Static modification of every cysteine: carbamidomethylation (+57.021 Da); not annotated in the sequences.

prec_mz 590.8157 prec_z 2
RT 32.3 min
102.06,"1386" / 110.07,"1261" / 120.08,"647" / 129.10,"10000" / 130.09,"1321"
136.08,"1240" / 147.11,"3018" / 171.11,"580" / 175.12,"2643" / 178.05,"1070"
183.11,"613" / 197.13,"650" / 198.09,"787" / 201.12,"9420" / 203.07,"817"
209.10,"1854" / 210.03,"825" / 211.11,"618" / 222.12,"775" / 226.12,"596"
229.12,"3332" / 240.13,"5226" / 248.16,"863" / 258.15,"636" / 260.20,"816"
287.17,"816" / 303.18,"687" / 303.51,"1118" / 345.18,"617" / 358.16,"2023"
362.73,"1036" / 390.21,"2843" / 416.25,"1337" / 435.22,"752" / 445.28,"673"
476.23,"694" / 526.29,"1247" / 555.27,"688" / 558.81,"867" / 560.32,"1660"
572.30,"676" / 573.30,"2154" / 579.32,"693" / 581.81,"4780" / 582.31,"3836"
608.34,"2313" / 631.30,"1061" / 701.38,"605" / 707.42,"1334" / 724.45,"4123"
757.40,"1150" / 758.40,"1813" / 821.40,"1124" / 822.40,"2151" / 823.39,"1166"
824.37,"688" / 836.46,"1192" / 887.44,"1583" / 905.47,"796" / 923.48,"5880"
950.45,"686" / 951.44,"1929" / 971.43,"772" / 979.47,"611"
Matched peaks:
y1 +K 147.11
y2 +L 260.20
y4 +NA 445.28
y5 +Y 608.34
y6 +V 707.42
y7 +E 836.46
y8 +S 923.48
y9²⁺ +K 526.29
b2 +EK 258.15
b3 +S 345.18
y1-H2O 129.10
y1-NH3 130.09
y8-H2O 905.47
b2-H2O 240.13
a1 102.06
prec-H2O²⁺ 581.81
prec-NH3²⁺ 582.31
immonium Y 136.08
Assignment: EKSEVYNALK
Chance of being right: 0.99
Modifications: none | Precursor mass error: +2.8 ppm | Bonds covered: 8 of 9 | Neutral mass: 1179.617 Da | Order taken from the database: N7-A8

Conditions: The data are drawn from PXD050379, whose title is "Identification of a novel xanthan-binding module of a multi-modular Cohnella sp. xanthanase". Species of origin: Cohnella sp. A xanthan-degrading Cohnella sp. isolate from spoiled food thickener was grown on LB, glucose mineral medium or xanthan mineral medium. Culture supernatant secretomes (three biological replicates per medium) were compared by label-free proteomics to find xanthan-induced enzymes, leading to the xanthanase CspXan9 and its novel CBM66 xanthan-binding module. Sample conditions: strain: 56 VKM B-36720; genome: JAZDQE000000000; material: culture supernatant (secretome); extract: in-gel tryptic digest. Enzymatic digestion was performed using trypsin. Mass spectrometer: Q Exactive HF. Fragmentation method: HCD.